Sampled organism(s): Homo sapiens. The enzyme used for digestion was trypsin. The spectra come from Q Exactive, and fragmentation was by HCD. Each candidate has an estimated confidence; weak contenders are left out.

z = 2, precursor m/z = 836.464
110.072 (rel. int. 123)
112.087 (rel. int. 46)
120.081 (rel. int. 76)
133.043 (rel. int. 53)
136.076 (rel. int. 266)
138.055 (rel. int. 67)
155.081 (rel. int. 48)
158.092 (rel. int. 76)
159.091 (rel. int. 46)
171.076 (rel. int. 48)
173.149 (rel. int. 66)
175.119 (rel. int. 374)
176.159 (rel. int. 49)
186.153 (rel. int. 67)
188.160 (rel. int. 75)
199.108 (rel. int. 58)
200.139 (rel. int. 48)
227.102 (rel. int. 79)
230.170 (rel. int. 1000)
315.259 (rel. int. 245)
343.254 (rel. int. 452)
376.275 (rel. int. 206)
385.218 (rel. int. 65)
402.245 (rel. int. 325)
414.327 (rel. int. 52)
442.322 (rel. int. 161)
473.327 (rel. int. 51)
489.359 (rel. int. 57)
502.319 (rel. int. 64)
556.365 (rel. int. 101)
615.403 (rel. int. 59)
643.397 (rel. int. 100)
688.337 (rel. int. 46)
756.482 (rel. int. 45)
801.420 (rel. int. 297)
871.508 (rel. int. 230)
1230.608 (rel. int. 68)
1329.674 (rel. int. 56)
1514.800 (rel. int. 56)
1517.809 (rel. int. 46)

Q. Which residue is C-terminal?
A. The residue is arginine (R).

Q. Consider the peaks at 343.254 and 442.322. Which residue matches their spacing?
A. The step is 99.068; valine (V) has residue mass 99.068 and matches it.

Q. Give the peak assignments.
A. y1 +R 175.119, y3 +NI 402.245, y6 +GND 688.337, y7 +I 801.420, y11 1230.608, y12 +V 1329.674, b1 +(tmt)-L 343.254, b2 +V 442.322, b3 +N 556.365, b4 +S 643.397, b5 +L 756.482, b6 +D 871.508, y1-17 158.092, y3-17 385.218, a1 315.259, a2 414.327, a4 615.403, imm. R-17 112.087, intact tag 230.170

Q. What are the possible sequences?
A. (tmt)-LVNSLDIGNDNIR (confidence 0.99)

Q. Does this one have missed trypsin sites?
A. It has none.

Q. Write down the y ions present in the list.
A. y1, y3, y6, y7, y11 and y12.